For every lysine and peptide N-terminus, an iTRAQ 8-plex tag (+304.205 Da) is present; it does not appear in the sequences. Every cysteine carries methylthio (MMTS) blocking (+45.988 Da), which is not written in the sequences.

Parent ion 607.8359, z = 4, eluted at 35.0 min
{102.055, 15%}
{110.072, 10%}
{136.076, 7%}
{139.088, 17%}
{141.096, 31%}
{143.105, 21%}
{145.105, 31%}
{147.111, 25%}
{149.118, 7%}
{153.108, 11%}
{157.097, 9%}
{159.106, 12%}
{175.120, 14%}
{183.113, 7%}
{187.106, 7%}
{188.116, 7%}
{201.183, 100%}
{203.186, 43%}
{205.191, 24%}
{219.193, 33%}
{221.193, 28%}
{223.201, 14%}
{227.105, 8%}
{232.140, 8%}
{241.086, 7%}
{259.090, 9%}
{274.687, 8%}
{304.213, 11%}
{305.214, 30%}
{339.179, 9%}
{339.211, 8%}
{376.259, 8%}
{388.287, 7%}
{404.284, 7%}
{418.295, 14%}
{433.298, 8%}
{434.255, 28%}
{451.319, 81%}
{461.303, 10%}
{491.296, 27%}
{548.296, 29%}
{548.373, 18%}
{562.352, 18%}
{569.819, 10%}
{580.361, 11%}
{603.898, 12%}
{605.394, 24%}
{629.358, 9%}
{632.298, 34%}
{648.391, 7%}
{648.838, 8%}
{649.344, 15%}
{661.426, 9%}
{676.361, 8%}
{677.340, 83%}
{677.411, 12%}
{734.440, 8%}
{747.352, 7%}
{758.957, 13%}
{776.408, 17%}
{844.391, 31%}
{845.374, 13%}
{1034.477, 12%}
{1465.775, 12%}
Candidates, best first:
* ENEVEEVKEEGPK - almost certain, 99%
Mods: only the fixed ones
Formula: C84[13C]21H174N25[15N]3O36
Theoretical neutral mass: 2427.3261 Da
Error: -4.8 ppm
Backbone bonds with an ion: 10 of 12
Precursor neutral mass: 2427.314 Da
Stretches of unproven order: K8-E9
Marked peaks:
{102.055, 15%} "imm. E"
{110.072, 10%} "unassigned"
{136.076, 7%} "unassigned"
{139.088, 17%} "unassigned"
{141.096, 31%} "unassigned"
{143.105, 21%} "unassigned"
{145.105, 31%} "unassigned"
{147.111, 25%} "unassigned"
{149.118, 7%} "unassigned"
{153.108, 11%} "unassigned"
{157.097, 9%} "unassigned"
{159.106, 12%} "unassigned"
{175.120, 14%} "unassigned"
{183.113, 7%} "unassigned"
{187.106, 7%} "unassigned"
{188.116, 7%} "unassigned"
{201.183, 100%} "unassigned"
{203.186, 43%} "unassigned"
{205.191, 24%} "unassigned"
{219.193, 33%} "unassigned"
{221.193, 28%} "unassigned"
{223.201, 14%} "unassigned"
{227.105, 8%} "unassigned"
{232.140, 8%} "unassigned"
{241.086, 7%} "unassigned"
{259.090, 9%} "unassigned"
{274.687, 8%} "y2²⁺"
{304.213, 11%} "unassigned"
{305.214, 30%} "whole tag"
{339.179, 9%} "unassigned"
{339.211, 8%} "unassigned"
{376.259, 8%} "unassigned"
{388.287, 7%} "unassigned"
{404.284, 7%} "unassigned"
{418.295, 14%} "unassigned"
{433.298, 8%} "unassigned"
{434.255, 28%} "b1"
{451.319, 81%} "y1"
{461.303, 10%} "unassigned"
{491.296, 27%} "unassigned"
{548.296, 29%} "b2"
{548.373, 18%} "y2"
{562.352, 18%} "unassigned"
{569.819, 10%} "unassigned"
{580.361, 11%} "unassigned"
{603.898, 12%} "unassigned"
{605.394, 24%} "y3"
{629.358, 9%} "unassigned"
{632.298, 34%} "unassigned"
{648.391, 7%} "y6²⁺"
{648.838, 8%} "unassigned"
{649.344, 15%} "a3"
{661.426, 9%} "unassigned"
{676.361, 8%} "unassigned"
{677.340, 83%} "b3"
{677.411, 12%} "unassigned"
{734.440, 8%} "y4"
{747.352, 7%} "unassigned"
{758.957, 13%} "unassigned"
{776.408, 17%} "b4"
{844.391, 31%} "unassigned"
{845.374, 13%} "unassigned"
{1034.477, 12%} "b6"
{1465.775, 12%} "unassigned"

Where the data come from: Biological source: Homo sapiens. Recorded for this sample: strain: Calu-3; material: cells. Digestion enzyme: trypsin. For these measurements the instrument was TripleTOF 5600.